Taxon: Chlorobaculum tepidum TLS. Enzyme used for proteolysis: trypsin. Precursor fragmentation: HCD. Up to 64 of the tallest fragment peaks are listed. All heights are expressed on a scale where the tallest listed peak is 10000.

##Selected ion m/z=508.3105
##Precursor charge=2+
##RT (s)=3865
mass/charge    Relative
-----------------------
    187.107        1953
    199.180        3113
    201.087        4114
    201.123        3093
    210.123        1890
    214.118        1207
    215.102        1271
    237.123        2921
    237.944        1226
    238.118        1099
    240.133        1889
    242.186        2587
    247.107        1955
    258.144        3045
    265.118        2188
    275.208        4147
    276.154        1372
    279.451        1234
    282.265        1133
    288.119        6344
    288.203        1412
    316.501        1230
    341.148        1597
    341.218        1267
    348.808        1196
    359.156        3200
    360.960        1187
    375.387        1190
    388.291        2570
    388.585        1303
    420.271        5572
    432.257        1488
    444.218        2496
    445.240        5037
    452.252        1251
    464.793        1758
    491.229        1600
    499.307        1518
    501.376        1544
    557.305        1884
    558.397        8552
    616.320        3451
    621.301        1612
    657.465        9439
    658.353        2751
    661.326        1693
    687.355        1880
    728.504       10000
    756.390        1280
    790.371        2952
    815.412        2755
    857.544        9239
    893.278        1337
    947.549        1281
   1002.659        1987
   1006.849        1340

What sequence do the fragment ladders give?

The precursor at m/z 508.3105 with charge 2+ has a neutral mass of 1014.606 Da.

The y ions, taken from the C-terminus, build up from water plus a proton (19.018):
y2 275.208: +256.190 = tentatively K + K
y3 388.291: +113.083 = L/I
y4 501.376: +113.085 = L/I
y5 558.397: +57.021 = G
y6 657.465: +99.068 = V
y7 728.504: +71.039 = A
y8 857.544: +129.040 = E
From the last y ion to the intact peptide (MH+): 158.07 = possibly A + S, or G + T (order not shown)

b series, read from the N-terminus, beginning at a proton (1.007):
b? 288.119: +287.112 = possibly T + W (order not shown)
b? 359.156: +71.037 = A

Combined: {158.07}EAVGLL{256.190}. These steps give only the mass of each gap. Any L could be I.

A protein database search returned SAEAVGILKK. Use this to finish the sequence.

- SA: calculated 158.069, observed 158.07
- KK: calculated 256.190, observed 256.190
The whole peptide comes to 1014.607 Da, against 1014.606 measured.

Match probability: 0.99
Annotated peaks:
201.087 AE internal
242.186 LK internal
275.208 y2
288.119 b3
341.148 b4-H2O
341.218 AVGI internal
359.156 b4
388.291 y3
420.271 y8-H2O++
464.793 y9++
499.307 p-H2O++
501.376 y4
558.397 y5
657.465 y6
728.504 y7
857.544 y8